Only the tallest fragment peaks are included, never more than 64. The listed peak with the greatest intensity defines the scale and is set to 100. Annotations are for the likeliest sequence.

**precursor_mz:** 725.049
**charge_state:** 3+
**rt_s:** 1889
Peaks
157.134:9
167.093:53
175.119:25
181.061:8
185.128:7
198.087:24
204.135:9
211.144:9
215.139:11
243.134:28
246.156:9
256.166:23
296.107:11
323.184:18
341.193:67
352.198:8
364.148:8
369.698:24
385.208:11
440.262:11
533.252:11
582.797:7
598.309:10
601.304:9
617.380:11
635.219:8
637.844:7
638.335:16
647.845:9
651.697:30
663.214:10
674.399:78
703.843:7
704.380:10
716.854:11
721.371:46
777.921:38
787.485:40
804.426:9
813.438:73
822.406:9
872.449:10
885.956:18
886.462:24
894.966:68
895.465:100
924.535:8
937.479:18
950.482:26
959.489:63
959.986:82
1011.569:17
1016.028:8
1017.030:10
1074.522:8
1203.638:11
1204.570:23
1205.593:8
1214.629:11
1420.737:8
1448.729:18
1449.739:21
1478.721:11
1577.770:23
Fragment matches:
m/z 204.14: y1
m/z 256.17: b3
m/z 323.18: y2-H2O
m/z 341.19: y2
m/z 364.15: internal EYA
m/z 385.21: b4
m/z 440.26: y3
m/z 601.30: b6-H2O
m/z 721.37: y12++
m/z 777.92: y13++
m/z 804.43: y14-H2O++
m/z 813.44: y14++
m/z 885.96: y15-H2O++
m/z 886.46: y15-NH3++
m/z 894.97: y15++
m/z 895.47: y15++ M+1
m/z 950.48: y16-H2O++
m/z 959.49: y16++
m/z 959.99: y16++ M+1
m/z 1016.03: y17++
Ranking: {"AAIEYAITNDRDSVTLVHK[Carbamidomethyl]": 0.25, "AAIEYAITNDRDSVTLVH[Carbamidomethyl]K": 0.15}
The site of the modification is ambiguous.
Measured neutral mass: 2172.125 Da

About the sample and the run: Digested with trypsin. Fragmentation by HCD; spectra measured on Q Exactive HF.